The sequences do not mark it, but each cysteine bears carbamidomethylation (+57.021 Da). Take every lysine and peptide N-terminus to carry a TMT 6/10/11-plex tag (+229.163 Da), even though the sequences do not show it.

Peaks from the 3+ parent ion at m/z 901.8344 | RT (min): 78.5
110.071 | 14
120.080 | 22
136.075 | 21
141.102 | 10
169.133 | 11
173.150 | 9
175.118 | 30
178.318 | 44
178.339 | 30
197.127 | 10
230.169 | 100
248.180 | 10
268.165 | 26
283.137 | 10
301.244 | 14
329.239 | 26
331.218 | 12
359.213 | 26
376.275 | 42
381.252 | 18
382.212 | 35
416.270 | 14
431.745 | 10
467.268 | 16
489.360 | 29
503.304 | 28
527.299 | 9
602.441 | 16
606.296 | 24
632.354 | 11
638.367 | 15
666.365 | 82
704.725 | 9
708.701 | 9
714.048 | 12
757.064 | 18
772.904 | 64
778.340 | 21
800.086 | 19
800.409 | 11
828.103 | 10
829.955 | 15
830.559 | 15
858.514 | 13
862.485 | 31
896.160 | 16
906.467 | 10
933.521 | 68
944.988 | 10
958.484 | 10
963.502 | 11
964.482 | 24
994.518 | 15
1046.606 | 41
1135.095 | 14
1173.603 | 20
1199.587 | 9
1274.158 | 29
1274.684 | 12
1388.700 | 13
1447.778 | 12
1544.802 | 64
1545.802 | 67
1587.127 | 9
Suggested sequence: VSSYPVALIPGQFQEYYKR
Est. probability: 99%
Mods: only the fixed ones | Matched intensity: 51% | Bond coverage: 9 of 18 | Protein: PHD finger protein 10 (PHF10, Q8WUB8) | Residues: 250-268 | Species: Homo sapiens
Ion assignments:
175.12  y1
1544.80  y10
772.90  y10^2+
329.24  b1
416.27  b2
503.30  b3
666.37  b4
862.49  b6
933.52  b7
1046.61  b8
301.24  a1
638.37  a4
896.16  precursor-NH3^3+
268.17  PVA internal
283.14  PGQ internal
381.25  PVAL internal
120.08  F immonium
136.08  Y immonium
230.17  intact tag
1545.80  y10 13C

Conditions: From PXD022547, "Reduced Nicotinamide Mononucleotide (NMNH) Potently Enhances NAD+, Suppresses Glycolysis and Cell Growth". The material is from Homo sapiens. Sample details: material: cultured cells. Peptides were generated by digestion with trypsin. Instrument and fragmentation method: Orbitrap Fusion Lumos, HCD.